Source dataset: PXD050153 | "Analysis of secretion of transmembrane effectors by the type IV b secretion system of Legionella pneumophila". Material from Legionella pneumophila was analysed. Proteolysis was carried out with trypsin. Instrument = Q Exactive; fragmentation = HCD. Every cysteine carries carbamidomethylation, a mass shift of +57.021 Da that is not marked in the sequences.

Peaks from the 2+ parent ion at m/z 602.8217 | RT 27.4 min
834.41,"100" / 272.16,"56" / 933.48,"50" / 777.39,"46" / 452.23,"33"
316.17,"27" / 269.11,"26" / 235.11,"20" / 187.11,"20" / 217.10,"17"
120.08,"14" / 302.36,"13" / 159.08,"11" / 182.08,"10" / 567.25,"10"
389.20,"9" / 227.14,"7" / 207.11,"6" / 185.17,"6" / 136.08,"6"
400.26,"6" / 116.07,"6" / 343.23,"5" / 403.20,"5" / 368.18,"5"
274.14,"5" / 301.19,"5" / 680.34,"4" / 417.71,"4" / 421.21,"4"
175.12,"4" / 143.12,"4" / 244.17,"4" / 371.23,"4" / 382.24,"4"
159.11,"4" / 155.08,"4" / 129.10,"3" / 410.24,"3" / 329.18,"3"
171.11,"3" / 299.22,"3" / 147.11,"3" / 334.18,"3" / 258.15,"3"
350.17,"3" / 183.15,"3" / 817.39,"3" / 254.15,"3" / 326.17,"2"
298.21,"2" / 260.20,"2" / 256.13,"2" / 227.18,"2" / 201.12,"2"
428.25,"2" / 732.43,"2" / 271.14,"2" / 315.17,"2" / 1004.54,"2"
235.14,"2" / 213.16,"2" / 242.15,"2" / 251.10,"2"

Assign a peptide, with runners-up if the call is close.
{"TGIVGPLDGGYR": 0.99}

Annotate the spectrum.
Imm-Y at 136.08, GI-CO internal at 143.12, GP internal at 155.08, b2 at 159.08, GI internal at 171.11, y1 at 175.12, IV-CO internal at 185.17, IV internal at 213.16, a3 at 244.17, b3-H2O at 254.15, b3 at 272.16, PLD internal at 326.17, a4 at 343.23, b4 at 371.23, y7^2 at 389.20, a5 at 400.26, b5-H2O at 410.24, y8^2 at 417.71, b5 at 428.25, y4 at 452.23, y5 at 567.25, y6 at 680.34, y7 at 777.39, y8-NH3 at 817.39, y8 at 834.41, y9 at 933.48